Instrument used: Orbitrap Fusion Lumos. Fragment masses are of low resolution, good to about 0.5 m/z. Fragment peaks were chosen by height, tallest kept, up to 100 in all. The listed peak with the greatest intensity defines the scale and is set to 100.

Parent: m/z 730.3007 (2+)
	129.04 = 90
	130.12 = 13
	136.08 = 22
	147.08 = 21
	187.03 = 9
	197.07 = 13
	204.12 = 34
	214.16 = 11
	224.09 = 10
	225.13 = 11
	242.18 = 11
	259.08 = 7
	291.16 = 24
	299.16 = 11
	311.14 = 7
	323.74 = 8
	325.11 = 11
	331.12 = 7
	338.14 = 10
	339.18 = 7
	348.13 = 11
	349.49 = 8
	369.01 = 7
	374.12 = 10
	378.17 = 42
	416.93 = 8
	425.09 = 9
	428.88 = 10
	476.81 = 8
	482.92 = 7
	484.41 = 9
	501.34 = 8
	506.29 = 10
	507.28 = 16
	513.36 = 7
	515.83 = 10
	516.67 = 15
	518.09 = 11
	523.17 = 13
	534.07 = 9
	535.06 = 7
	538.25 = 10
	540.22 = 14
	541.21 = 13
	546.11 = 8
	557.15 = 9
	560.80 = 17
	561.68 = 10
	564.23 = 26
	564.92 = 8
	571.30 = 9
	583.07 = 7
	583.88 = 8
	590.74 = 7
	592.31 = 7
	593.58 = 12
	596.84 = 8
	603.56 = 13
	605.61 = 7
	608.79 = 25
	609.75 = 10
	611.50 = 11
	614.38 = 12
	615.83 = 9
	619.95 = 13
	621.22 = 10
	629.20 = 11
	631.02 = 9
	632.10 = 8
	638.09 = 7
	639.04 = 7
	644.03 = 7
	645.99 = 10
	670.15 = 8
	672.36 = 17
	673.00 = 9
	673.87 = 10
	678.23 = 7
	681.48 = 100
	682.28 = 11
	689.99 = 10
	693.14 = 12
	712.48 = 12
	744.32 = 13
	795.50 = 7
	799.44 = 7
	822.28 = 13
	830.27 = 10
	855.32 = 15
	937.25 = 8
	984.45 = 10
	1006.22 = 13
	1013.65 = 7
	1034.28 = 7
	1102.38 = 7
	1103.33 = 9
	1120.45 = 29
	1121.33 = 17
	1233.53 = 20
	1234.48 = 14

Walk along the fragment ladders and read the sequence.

The precursor, m/z 730.3007 with charge state 2+, has neutral mass 1458.587 Da.

y series from the C-terminal end, starting value H2O + H+ (19.018):
y1 147.08: +128.06 = K/Q
y2 204.12: +57.04 = G
y3 291.16: +87.04 = S
y4 378.17: +87.01 = S
y5 507.28: +129.11 = E
y6 564.23: +56.95 = G
y7 693.14: +128.91 = E
y8 822.28: +129.14 = E
y9 937.25: +114.97 = D
Subtract the last y ion from the whole peptide (MH+): 522.34 = a stretch of undetermined residues

Reading the b ions from the N-terminus, with a proton (1.007) as the start:
b2 242.18: +241.17 = a gap that could be K/Q + L/I
b ion 523.17: +280.99 = a stretch of undetermined residues
b ion 638.09: +114.92 = D

These steps get as far as <gap 241.17><gap 280.99>DEEGESSG(K/Q), leaving the gaps open.

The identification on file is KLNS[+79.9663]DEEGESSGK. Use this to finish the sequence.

The gap of 241.17 is KL, calculated 241.179.
The gap of 280.99 is NS[+79.9663], calculated 281.041.
Its calculated mass is 1458.588 Da, and the precursor gives 1458.587.

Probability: 99%
Peak identities:
147.08 y1 +K
204.12 y2 +G
291.16 y3 +S
378.17 y4 +S
507.28 y5 +E
564.23 y6 +G
693.14 y7 +E
822.28 y8 +E
937.25 y9 +D
242.18 b2 +KL
523.17 b4 +NS[+79.9663]
638.09 b5 +D
129.04 y1-18
187.03 y2-17
1120.45 y11-98
1233.53 y12-98
224.09 b2-18
225.13 b2-17
540.22 b5-98
621.22 b5-17
855.32 b8-98
984.45 b9-98
214.16 a2
338.14 b3-18 or y7-18(2+)
681.48 prec-98(2+)
1121.33 y11-98+i
1234.48 y12-98+i